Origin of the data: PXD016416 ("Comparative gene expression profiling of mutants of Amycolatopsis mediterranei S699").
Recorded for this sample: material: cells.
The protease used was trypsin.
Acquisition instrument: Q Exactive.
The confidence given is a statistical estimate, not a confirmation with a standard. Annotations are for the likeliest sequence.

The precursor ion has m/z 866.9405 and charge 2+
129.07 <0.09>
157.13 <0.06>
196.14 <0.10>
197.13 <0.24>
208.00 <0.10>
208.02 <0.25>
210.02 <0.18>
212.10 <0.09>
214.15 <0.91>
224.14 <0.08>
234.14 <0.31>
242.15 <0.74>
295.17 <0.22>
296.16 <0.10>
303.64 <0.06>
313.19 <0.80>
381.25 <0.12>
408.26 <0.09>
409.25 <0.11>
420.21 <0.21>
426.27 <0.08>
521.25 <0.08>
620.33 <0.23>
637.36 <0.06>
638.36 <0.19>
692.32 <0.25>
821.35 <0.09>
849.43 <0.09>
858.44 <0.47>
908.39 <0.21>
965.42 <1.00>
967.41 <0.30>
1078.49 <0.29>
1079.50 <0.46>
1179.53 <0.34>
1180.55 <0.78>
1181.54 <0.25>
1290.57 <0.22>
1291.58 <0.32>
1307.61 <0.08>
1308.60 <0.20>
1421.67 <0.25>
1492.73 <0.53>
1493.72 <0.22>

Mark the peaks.
m/z 234.14: y2
m/z 420.21: y4
m/z 521.25: y5
m/z 692.32: y7
m/z 821.35: y8
m/z 908.39: y9
m/z 965.42: y10
m/z 1078.49: y11
m/z 1179.53: y12
m/z 1307.61: y13
m/z 242.15: b2
m/z 313.19: b3
m/z 426.27: b4
m/z 1290.57: y13-NH3
m/z 224.14: b2-H2O
m/z 295.17: b3-H2O
m/z 296.16: b3-NH3
m/z 408.26: b4-H2O
m/z 409.25: b4-NH3
m/z 637.36: b6-H2O
m/z 638.36: b6-NH3
m/z 214.15: a2
m/z 858.44: parent-NH3++
m/z 1291.58: y13-NH3 isotope

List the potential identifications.
QIALQTLGSEGNTGESK
Estimated confidence: 0.99
Competing matches: nothing close

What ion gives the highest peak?
The peak at m/z 965.42 is assigned to y10, which represents the last 10 residues (GSEGNTGESK), charge 1+.

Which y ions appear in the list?
y2, y4, y5, y7, y8, y9, y10, y11, y12 and y13.